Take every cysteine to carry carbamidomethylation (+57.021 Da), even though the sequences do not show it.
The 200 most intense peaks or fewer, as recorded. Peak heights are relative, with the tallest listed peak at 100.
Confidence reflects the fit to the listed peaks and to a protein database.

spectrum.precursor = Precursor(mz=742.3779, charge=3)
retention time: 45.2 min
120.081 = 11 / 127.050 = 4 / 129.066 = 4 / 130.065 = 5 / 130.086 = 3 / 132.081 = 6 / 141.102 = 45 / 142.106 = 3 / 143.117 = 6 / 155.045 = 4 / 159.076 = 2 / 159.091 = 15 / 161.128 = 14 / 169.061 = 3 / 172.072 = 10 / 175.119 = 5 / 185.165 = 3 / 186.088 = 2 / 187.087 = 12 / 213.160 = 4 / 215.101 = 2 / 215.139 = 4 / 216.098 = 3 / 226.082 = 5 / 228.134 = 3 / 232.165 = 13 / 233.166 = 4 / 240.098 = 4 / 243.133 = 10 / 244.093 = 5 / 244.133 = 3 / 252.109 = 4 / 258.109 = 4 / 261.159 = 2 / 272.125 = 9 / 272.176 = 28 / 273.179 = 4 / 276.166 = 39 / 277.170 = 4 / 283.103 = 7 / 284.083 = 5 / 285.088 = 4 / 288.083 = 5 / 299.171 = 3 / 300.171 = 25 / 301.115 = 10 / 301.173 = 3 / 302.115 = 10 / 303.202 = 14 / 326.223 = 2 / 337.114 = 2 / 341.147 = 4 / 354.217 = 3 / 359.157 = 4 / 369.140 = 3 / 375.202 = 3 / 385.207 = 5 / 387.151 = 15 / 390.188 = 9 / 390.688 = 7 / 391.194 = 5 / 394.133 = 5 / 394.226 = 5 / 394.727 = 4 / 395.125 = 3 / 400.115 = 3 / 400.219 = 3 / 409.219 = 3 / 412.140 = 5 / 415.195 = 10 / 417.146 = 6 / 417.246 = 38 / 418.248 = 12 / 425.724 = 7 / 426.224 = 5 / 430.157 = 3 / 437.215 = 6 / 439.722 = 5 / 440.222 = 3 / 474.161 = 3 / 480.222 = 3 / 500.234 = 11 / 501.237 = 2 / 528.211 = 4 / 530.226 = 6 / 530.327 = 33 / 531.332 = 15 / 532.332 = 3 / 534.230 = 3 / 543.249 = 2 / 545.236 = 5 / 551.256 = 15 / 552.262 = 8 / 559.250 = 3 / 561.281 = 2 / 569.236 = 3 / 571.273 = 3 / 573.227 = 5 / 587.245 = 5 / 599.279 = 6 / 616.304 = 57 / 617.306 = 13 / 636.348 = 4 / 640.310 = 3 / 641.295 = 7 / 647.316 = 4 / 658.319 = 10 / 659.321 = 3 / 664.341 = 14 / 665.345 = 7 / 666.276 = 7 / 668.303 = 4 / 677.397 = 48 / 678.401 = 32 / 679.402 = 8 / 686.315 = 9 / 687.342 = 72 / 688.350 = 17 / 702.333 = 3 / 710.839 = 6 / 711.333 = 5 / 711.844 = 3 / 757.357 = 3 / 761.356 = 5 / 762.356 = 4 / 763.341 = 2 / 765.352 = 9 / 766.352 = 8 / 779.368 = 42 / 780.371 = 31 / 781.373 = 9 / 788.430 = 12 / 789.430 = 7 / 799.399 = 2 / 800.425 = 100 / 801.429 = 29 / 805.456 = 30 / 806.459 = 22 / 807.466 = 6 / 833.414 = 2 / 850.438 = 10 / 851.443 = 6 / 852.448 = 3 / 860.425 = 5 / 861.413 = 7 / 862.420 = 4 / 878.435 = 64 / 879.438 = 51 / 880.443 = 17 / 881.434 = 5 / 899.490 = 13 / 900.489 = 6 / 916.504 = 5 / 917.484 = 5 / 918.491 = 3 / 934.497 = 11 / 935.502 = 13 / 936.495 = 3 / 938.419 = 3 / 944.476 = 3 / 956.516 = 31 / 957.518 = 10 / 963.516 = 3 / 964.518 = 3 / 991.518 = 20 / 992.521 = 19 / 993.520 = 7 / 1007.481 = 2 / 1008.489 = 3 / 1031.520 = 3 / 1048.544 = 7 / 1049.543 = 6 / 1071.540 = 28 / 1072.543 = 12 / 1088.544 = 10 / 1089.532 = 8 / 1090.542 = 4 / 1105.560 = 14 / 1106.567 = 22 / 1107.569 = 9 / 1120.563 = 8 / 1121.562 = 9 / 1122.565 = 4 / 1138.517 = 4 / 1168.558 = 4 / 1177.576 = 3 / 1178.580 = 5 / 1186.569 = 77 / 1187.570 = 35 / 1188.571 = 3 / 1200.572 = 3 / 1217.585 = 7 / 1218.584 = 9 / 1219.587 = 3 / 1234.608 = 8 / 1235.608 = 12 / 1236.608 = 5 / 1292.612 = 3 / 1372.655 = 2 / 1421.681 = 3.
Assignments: none
Ranked matches: none found
Neutral mass: 2224.112 Da
Seems to contain ions of: LWDDGVIAPQDTR [z=2] - y1 175.119, y2 276.166, b2 300.171, y3 391.194, b3 415.195, b4 530.226, b5 587.245, y5 616.304, b6 686.315, y6 687.342, b7 799.399, y7 800.425, y8 899.490, y9 956.516, y10 1071.540, y11 1186.569, y12 1372.655

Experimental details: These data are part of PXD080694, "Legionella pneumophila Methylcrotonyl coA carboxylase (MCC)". Species listed for the study: Legionella pneumophila subsp. pneumophila and Legionella pneumophila subsp. pneumophila str. Philadelphia 1. Protease: trypsin. Data were collected on Orbitrap Exploris 240.